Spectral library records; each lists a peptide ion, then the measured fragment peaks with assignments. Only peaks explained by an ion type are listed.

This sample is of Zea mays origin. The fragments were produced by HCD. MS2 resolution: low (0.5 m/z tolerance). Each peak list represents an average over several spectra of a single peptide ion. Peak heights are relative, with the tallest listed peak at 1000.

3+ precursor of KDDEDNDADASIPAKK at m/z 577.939
```
[301.11, 1000] <y(9)+++>
[545.35, 891] <b(10)++>
[443.30, 586] <y(4)>
[129.07, 285] <y(1)-H2O>
[832.28, 237] <b(7)>
[829.42, 215] <y(8)>
[643.35, 143] <y(6)>
[444.29, 136] <y(4) isotope>
[1018.31, 122] <b(9)>
[147.09, 110] <y(1)>
[714.43, 110] <y(7)>
[833.24, 107] <b(7) isotope>
[275.14, 100] <y(2)>
[830.40, 94] <y(8) isotope>
[470.07, 92] <b(4)-H2O>
```
Probability correct: 99%

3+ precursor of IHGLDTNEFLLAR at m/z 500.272
```
[472.39, 1000] <y(4)>
[359.28, 777] <y(3)>
[619.50, 701] <y(5)>
[175.12, 430] <y(1)>
[251.17, 277] <b(2)>
[880.51, 272] <b(8)>
[473.40, 263] <y(4) isotope>
[246.22, 258] <y(2)>
[620.48, 249] <y(5) isotope>
[536.35, 201] <b(5)>
[751.51, 198] <b(7)>
[308.26, 174] <b(3)>
[748.55, 172] <y(6)>
[229.20, 143] <y(2)-NH3>
[360.24, 127] <y(3) isotope>
[881.48, 115] <b(8) isotope>
[342.30, 98] <y(3)-NH3>
[310.28, 97] <y(5)++ or b(6)-H2O++>
[637.43, 94] <b(6)>
[421.33, 82] <b(4)>
```
Probability correct: 99%